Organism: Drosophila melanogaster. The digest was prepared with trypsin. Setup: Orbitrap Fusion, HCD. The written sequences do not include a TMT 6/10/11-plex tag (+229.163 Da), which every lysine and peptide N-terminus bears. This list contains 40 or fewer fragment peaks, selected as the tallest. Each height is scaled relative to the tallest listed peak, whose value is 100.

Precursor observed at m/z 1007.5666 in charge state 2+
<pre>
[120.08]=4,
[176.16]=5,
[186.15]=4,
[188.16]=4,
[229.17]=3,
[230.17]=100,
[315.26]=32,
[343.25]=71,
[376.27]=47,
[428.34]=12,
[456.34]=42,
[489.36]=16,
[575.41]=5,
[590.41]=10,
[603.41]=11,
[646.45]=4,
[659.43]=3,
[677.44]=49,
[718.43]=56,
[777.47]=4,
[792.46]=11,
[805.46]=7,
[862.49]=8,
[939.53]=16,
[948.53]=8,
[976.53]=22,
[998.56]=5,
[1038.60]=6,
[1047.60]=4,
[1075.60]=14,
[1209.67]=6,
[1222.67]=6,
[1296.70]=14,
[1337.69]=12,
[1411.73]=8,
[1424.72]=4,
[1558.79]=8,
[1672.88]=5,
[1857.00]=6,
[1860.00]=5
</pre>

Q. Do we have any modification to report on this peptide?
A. Modifications to report: none.

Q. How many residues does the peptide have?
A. Peptide length = 14 residues.

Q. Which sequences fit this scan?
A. LIFDSGNVFDSTLK (prob. 99%)

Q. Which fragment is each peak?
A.
120.08 F immonium
230.17 cleaved tag
315.26 a1
343.25 b1
376.27 y1
428.34 a2
456.34 b2
489.36 y2
575.41 a3
590.41 y3
603.41 b3
659.43 y4-18
677.44 y4
718.43 b4
777.47 a5
792.46 y5
805.46 b5
862.49 b6
939.53 y6
948.53 a7
976.53 b7
998.56 precursor-18(2+)
1038.60 y7
1047.60 a8
1075.60 b8
1209.67 y9
1222.67 b9
1296.70 y10
1337.69 b10
1411.73 y11
1424.72 b11
1558.79 y12

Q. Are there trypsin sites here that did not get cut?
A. It has none.